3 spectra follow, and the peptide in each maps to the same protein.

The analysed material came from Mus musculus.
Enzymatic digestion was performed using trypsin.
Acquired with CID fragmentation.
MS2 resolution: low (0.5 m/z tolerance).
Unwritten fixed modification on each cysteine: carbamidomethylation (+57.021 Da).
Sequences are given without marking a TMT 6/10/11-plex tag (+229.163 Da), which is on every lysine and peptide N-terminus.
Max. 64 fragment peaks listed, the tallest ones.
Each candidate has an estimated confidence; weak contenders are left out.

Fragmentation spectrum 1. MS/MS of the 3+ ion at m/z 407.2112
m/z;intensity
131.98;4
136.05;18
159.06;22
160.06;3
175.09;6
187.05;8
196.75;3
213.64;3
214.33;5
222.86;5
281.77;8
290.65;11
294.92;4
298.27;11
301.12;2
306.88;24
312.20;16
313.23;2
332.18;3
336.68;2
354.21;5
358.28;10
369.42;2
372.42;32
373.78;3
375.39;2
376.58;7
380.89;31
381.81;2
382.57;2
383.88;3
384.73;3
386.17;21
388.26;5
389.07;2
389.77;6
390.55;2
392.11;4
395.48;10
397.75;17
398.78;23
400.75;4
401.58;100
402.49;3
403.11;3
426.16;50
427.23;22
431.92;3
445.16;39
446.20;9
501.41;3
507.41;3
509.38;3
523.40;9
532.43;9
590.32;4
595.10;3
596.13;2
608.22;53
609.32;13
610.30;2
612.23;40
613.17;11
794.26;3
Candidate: QSYWNHR
Confidence in the match: very strong, 99%
Lower-ranked matches: none
Ion assignments:
136.05 → Imm-Y
159.06 → Imm-W
175.09 → y1
306.88 → y4^2
312.20 → y2
358.28 → b1
388.26 → y5^2
397.75 → b4^2
426.16 → y3
445.16 → b2
446.20 → b2 13C
523.40 → b6^2
608.22 → b3
609.32 → b3 13C
612.23 → y4
613.17 → y4 13C
794.26 → b4

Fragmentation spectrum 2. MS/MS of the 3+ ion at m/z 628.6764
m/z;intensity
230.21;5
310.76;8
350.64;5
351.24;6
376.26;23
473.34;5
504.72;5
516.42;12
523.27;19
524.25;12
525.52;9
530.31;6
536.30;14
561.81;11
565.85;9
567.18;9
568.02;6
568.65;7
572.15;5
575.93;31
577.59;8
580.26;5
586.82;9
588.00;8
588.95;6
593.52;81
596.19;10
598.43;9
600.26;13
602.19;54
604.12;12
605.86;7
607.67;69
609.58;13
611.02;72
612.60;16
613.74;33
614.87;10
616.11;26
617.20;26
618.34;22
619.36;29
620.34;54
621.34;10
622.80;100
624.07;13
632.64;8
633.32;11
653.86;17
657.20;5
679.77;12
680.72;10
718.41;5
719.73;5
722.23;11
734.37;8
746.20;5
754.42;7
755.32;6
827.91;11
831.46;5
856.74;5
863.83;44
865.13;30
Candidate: WREFSTNNPFK
Confidence in the match: strong, 95%
Lower-ranked matches: none
Ion assignments:
310.76 → y3^2
351.24 → b3^2
376.26 → y1
523.27 → y2
572.15 → b2
575.93 → b7^2
620.34 → y3
621.34 → y3 13C
622.80 → parent-H2O^3
633.32 → b8^2
734.37 → y4

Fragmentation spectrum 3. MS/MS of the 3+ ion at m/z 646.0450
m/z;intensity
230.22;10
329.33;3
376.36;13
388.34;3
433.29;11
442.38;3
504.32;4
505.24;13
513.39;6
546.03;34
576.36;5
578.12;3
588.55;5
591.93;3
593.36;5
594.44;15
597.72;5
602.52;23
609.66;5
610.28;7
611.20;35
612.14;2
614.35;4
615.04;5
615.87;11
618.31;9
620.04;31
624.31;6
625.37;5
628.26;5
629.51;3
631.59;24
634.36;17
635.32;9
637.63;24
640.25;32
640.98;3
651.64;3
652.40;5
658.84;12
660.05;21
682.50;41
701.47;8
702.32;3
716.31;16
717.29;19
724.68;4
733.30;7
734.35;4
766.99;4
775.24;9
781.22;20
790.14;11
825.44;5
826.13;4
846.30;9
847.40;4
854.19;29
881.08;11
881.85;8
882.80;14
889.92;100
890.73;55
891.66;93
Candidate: GTTEVEKVEEK
Confidence in the match: very strong, 99%
Lower-ranked matches: none
Ion assignments:
376.36 → y1
388.34 → b2
505.24 → y2
546.03 → y5^2
602.52 → b7^2
618.31 → b4
634.36 → y3
635.32 → y3 13C
640.25 → parent-H2O^3
660.05 → y7^2
716.31 → b9^2 or y4-NH3
717.29 → b5
733.30 → y4
734.35 → y4 13C
775.24 → y9^2
781.22 → b10^2
825.44 → y10^2
846.30 → b6
847.40 → b6 13C

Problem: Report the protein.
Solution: Chromodomain-helicase-DNA-binding protein 4 (Chd4, Q6PDQ2).